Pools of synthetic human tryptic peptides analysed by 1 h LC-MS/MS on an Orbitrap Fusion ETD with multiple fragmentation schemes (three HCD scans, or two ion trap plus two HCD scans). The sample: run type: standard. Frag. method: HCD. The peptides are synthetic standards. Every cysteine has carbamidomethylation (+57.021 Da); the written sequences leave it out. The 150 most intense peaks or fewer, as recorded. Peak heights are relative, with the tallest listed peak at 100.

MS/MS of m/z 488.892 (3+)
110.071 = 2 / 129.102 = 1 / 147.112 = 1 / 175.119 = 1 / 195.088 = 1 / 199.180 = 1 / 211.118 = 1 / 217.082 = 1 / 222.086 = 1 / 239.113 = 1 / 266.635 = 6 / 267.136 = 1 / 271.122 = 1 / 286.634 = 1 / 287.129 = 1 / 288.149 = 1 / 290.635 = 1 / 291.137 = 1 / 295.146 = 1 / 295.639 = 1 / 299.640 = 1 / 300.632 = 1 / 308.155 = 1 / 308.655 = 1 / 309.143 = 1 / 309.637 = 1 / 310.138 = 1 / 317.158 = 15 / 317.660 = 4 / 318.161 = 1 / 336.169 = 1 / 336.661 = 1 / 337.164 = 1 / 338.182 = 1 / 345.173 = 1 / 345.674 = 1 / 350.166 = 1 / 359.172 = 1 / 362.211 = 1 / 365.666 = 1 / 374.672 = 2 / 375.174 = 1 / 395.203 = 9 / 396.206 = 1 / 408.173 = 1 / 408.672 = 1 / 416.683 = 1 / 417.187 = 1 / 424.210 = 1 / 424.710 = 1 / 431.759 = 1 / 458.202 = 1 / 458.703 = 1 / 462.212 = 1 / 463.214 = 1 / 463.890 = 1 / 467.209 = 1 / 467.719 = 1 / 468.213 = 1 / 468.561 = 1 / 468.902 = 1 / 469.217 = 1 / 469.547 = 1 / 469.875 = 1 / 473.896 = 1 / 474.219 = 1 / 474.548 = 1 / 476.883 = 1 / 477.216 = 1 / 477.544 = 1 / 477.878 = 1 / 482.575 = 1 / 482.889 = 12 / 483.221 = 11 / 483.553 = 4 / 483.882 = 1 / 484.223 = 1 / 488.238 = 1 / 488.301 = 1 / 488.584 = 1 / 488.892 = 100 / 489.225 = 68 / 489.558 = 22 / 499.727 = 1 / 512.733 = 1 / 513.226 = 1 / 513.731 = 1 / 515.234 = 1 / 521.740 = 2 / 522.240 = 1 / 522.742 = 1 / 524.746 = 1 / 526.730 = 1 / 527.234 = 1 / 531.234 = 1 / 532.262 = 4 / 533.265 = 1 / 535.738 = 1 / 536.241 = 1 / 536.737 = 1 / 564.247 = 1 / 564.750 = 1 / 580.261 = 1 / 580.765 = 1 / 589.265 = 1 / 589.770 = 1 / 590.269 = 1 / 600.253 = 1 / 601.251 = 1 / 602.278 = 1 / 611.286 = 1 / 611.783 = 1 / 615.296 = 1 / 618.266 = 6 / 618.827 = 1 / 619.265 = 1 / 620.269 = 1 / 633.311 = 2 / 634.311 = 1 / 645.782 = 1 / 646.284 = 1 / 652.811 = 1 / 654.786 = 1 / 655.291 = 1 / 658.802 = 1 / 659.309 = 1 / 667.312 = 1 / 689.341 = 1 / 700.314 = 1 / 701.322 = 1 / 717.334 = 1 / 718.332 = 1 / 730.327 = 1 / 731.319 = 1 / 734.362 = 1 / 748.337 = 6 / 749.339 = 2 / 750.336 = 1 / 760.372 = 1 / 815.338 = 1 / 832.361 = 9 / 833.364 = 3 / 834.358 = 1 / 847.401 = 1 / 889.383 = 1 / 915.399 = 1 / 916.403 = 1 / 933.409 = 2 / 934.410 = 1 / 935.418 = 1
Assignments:
110.071: immonium H
175.119: y1
195.088: int. HG
211.118: int. TH-28
217.082: int. DT
239.113: int. TH
266.635: y4(2+)
267.136: y4(2+) 13C
271.122: b2-17
288.149: b2
300.632: b5-18(2+)
308.155: y5-18(2+)
308.655: y5-18(2+) 13C
309.637: b5(2+)
310.138: b5(2+) 13C
317.158: y5(2+)
317.660: y5(2+) 13C
318.161: y5(2+) 13C2
338.182: y2
350.166: b6-18(2+)
359.172: b6(2+)
365.666: y6-18(2+)
374.672: y6(2+)
375.174: y6(2+) 13C
395.203: y3
396.206: y3 13C
408.173: b7-17(2+)
408.672: b7-17(2+) 13C
416.683: b7(2+)
417.187: b7(2+) 13C
424.210: y7(2+)
424.710: y7(2+) 13C
458.202: b8-18(2+)
467.209: b8(2+)
467.719: y8(2+)
482.889: p-18(3+)
483.221: p-18(3+) 13C
483.553: p-18(3+) 13C2
488.892: p(3+)
489.225: p(3+) 13C
489.558: p(3+) 13C2
513.226: b4-18
515.234: y4-17
524.746: y9(2+)
526.730: b9-18(2+)
527.234: b9-18(2+) 13C
531.234: b4
532.262: y4
533.265: y4 13C
535.738: b9(2+)
536.241: b9(2+) 13C
564.247: b10(2+)
564.750: b10(2+) 13C
580.261: y10-18(2+)
580.765: y10-18(2+) 13C
589.265: y10(2+)
589.770: y10(2+) 13C
590.269: a5
600.253: b5-18
601.251: b5-18 13C
615.296: y5-18
618.266: b5
619.265: b5 13C
620.269: b5 13C2
633.311: y5
634.311: y5 13C
645.782: b11(2+)
646.284: b11(2+) 13C
658.802: y11-17(2+)
659.309: y11-17(2+) 13C
667.312: y11(2+)
689.341: a6
700.314: b6-17
717.334: b6
718.332: b6 13C
730.327: y6-18
748.337: y6
749.339: y6 13C
750.336: y6 13C2
815.338: b7-17
832.361: b7
833.364: b7 13C
847.401: y7
915.399: b8-18
916.403: b8-18 13C
933.409: b8
934.410: b8 13C
935.418: b8 13C2
Likeliest peptide: MRENSVDTHGYR
Confidence in the match: almost certain
Modified residues: none | Elemental formula: C59H93N21O21S | Theoretical neutral mass: 1463.6576 Da | Intensity explained: 92% | Cleavages seen: 11 of 11 | Neutral mass: 1463.654 Da